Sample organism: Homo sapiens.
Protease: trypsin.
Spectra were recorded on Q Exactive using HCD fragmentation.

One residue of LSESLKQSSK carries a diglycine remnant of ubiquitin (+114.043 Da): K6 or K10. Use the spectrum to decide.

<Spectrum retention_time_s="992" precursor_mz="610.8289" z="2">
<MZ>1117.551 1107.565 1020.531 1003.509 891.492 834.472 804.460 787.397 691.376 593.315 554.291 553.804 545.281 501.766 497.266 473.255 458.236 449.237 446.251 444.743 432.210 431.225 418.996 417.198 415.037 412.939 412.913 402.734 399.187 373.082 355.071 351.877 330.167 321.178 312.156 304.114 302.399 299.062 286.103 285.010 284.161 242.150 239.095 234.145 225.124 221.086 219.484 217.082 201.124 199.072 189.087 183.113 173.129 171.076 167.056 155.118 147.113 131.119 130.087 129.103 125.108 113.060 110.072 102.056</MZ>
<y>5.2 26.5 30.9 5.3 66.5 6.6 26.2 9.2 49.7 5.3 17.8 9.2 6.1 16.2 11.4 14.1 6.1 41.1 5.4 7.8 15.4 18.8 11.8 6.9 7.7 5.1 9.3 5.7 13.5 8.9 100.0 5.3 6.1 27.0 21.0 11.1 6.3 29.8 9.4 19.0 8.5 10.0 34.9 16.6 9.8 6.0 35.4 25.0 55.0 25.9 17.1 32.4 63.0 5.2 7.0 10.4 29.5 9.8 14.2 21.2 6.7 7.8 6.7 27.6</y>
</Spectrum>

With the modification at K6, the peptide reads LSESLK(gg)QSSK. On the basis of y1+ at 147.113, y2+ at 234.145 and y4+ at 449.237, the site that fits is K6, not K10.

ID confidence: 0.99
Peaks accounted for: 102.056 = immonium E, 129.103 = y1-H2O+, 130.087 = y1-NH3+, 147.113 = y1+, 173.129 = a2+, 183.113 = b2-H2O+, 189.087 = int(SE-CO), 199.072 = int(SE-H2O), 201.124 = b2+, 217.082 = int(SE), 234.145 = y2+, 286.103 = int(SES-H2O), 304.114 = int(SES), 312.156 = b3-H2O+, 321.178 = y3+, 330.167 = b3+, 399.187 = b4-H2O+, 402.734 = y6++, 417.198 = b4+, 431.225 = y4-H2O+, 432.210 = y4-NH3+, 446.251 = y7++, 449.237 = y4+, 458.236 = int(K(gg)QS), 501.766 = y8-H2O++, 545.281 = y9-H2O++, 554.291 = y9++, 691.376 = y5+, 804.460 = y6+, 891.492 = y7+, 1003.509 = y8-NH3+, 1020.531 = y8+, 1107.565 = y9+